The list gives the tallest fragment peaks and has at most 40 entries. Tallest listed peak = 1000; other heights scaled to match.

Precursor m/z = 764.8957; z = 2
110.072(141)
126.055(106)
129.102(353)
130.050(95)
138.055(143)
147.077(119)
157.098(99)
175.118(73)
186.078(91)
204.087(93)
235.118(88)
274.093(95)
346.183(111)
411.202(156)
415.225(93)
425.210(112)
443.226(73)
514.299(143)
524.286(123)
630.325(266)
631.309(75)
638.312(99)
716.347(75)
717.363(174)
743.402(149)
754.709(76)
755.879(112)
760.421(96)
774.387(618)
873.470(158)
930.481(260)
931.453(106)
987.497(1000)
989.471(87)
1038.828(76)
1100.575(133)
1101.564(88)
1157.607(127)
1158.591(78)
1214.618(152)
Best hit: VGGTGGIGGVGGTGGVGNR - almost certain
Mods: none; Elemental formula: C61H105N23O23; Explained intensity: 58%; Cleavages seen: 11 of 18; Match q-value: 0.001; Protein: Multimerin-1 (MMRN1, Q13201); Organism: Homo sapiens
Fragment assignments: a2 (129.10), b2 (157.10), y1 (175.12), y3 (346.18), b6-18 (411.20), b7-18 (524.29), y8 (717.36), parent-18^2 (755.88), y9 (774.39), y10 (873.47), y11 (930.48), y12 (987.50), y13 (1100.58), y14 (1157.61), y15 (1214.62)

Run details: Taxonomy: Homo sapiens. The sample: material: blood serum; clinical group: healthy; extract: endogenous peptides (below 10 kDa ultrafiltrate, C18 desalted). Measurement was carried out with no protease digestion. Acquired on Q Exactive HF.